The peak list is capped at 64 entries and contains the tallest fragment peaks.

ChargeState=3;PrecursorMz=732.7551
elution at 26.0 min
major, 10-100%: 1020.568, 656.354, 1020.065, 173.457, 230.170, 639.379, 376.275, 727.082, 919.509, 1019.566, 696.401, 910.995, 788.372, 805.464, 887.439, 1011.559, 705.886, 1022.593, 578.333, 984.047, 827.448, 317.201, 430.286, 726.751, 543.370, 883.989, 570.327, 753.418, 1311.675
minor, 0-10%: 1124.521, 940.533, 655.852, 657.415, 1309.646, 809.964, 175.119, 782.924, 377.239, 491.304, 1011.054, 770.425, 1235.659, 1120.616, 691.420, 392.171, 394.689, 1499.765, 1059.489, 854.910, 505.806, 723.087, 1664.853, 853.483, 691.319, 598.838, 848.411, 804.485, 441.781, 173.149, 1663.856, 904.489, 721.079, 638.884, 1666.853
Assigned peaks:
376.28  y1+
491.30  y2+
578.33  y3+
691.42  y4+
805.46  y5+
639.38  y7++
770.43  y9++
827.45  y10++
883.99  y11++
940.53  y12++
317.20  b1+
430.29  b2+
543.37  b3+
657.42  b4+
804.49  b5+
919.51  b6+
638.88  b7++
696.40  b8++
753.42  b9++
809.96  b10++
853.48  b11++
911.00  b12++
726.75  precursor-H2O+++
727.08  precursor-NH3+++
230.17  whole tag
Suggested sequence: (+229.16)-SLINFDK(+229.16)DNISDK(+229.16)
Match confidence: confident
Modifications: a TMT 6/10/11-plex tag on the N-terminus, a TMT 6/10/11-plex tag on K7 and a TMT 6/10/11-plex tag on K13
Explained intensity: 44%
Cleavages seen: 12 of 12
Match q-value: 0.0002
Species: Homo sapiens

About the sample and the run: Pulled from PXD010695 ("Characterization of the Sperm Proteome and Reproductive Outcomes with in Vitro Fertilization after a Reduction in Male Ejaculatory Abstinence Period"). Material from Homo sapiens was analysed. Digest: trypsin. The instrument in this experiment was Orbitrap Fusion; ions were fragmented by HCD.